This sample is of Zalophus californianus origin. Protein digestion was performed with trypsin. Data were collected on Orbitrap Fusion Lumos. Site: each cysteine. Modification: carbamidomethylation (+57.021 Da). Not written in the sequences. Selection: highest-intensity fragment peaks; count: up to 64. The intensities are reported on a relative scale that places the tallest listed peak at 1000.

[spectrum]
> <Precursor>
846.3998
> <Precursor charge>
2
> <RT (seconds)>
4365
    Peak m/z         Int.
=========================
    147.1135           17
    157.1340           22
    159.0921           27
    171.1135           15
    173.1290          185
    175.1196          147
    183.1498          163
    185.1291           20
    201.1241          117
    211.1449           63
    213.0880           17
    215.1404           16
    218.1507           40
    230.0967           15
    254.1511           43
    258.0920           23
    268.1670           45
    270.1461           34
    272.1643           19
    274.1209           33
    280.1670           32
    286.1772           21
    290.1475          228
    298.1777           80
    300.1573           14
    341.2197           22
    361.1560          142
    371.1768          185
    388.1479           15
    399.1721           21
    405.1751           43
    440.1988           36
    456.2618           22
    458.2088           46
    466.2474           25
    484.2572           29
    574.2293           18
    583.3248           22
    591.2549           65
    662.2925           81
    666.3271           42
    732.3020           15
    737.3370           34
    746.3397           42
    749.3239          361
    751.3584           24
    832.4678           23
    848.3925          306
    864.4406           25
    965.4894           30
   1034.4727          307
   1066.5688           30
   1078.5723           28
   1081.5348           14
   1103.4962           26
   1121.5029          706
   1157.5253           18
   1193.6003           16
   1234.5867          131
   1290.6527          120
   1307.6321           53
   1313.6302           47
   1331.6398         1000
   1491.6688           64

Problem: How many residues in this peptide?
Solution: It has 14 residues.

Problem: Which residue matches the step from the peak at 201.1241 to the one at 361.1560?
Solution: The distance between the peaks is 160.0319, which fits the residue mass of cysteine (C) with carbamidomethylation, 160.0306.

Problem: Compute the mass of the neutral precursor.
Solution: A neutral mass of 1690.785 Da follows from (m/z − 1.00728) × 2.

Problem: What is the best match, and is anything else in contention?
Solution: SLCPISWVSAWDDR
Probability correct: 0.99

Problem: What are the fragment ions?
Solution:
| m/z | ion |
|---|---|
| 159.09 | imm(W) |
| 173.13 | a2 |
| 175.12 | y1 |
| 183.15 | int(PI-CO) |
| 201.12 | b2 |
| 211.14 | int(PI) |
| 230.10 | int(CP-CO) |
| 258.09 | int(CP) |
| 274.12 | int(LC) |
| 280.17 | int(PIS-H2O) |
| 290.15 | y2 |
| 298.18 | int(PIS) |
| 361.16 | b3 |
| 371.18 | int(LCP) |
| 388.15 | y3-NH3 |
| 405.18 | y3 |
| 440.20 | b4-H2O |
| 458.21 | b4 |
| 484.26 | int(LCPI) |
| 574.23 | y4-NH3 |
| 583.32 | int(PISWV) |
| 591.25 | y4 |
| 662.29 | y5 |
| 666.33 | y11(2+) |
| 732.30 | y6-NH3 |
| 737.34 | y12-H2O(2+) |
| 746.34 | y12(2+) |
| 749.32 | y6 |
| 848.39 | y7 |
| 1034.47 | y8 |
| 1103.50 | y9-H2O |
| 1121.50 | y9 |
| 1234.59 | y10 |
| 1313.63 | y11-H2O |
| 1331.64 | y11 |
| 1491.67 | y12 |

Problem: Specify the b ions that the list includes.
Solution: b2, b3 and b4.